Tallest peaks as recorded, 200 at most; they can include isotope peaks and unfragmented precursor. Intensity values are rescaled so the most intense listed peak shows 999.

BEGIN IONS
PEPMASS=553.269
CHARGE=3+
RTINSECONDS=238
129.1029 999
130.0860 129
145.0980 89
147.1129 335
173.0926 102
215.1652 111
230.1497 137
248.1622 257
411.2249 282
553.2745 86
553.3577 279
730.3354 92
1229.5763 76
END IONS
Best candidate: KTAQEGDHGSHVYTK
How sure: highly likely
Theoretical neutral mass: 1656.7856 Da
Backbone bonds with an ion: 6 of 14
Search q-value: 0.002
Protein: Alpha-2-macroglobulin (A2M, P01023)
Location: 1133-1147
Measured neutral mass: 1656.785 Da
Order not fixed by the main ion series: K1-T2, A3-Q4, E5-D7, H8-V12
Peak labels:
m/z 129.1029: y1-H2O
m/z 147.1129: y1
m/z 411.2249: y3
m/z 248.1622: y2
m/z 230.1497: b2
m/z 130.0860: y1-NH3
m/z 173.0926: internal TA
m/z 730.3354: b7
m/z 145.0980: internal TA-CO
m/z 1229.5763: y11

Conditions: Source species: Homo sapiens. Sample conditions: material: depleted plasma; treatment: adalimumab; clinical group: axial spondyloarthritis, non-responder. Proteins were digested with trypsin. The mass spectrometer used for acquisition was Q Exactive HF.